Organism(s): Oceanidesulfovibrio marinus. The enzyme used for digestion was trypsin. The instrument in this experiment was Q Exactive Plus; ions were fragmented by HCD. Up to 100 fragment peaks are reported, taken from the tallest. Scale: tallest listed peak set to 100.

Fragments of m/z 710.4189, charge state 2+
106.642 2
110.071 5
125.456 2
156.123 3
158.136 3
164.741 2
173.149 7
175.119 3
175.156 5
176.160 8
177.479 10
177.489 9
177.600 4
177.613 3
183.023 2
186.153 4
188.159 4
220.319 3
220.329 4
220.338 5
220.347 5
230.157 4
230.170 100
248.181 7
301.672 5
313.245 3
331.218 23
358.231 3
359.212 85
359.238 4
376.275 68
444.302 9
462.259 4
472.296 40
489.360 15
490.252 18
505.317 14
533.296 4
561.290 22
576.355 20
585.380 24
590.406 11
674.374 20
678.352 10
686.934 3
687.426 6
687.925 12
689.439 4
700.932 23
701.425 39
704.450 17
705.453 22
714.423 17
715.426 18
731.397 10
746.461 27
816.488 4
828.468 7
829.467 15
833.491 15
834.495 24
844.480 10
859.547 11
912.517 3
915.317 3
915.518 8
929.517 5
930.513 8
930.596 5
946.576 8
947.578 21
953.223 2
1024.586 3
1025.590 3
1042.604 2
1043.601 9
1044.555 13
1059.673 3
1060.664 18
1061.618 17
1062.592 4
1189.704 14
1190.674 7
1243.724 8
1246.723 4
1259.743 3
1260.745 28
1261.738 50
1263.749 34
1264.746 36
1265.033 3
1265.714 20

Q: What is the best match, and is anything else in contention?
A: (tmt)-EMALGLAEK(tmt) [99%]

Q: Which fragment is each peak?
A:
whole tag: 230.17
a1: 331.22
b1: 359.21
y1: 376.28
a2: 462.26
b2: 490.25
y2: 505.32
a3: 533.30
b3: 561.29
y3: 576.36
b4: 674.37
y4: 689.44
b5: 731.40
y5: 746.46
a6: 816.49
b6: 844.48
y6: 859.55
b7: 915.52
b8: 1044.56
y8: 1061.62
Probable second peptide in the scan: (tmt)-ELLENTLK(tmt), charge 2, m/z 709.44; its peaks: b2 472.30, y2 489.36, b3 585.38, y3 590.41, y4 704.45, b4 714.42, b5 828.47, y5 833.49, b6 929.52, y6 946.58, b7 1042.60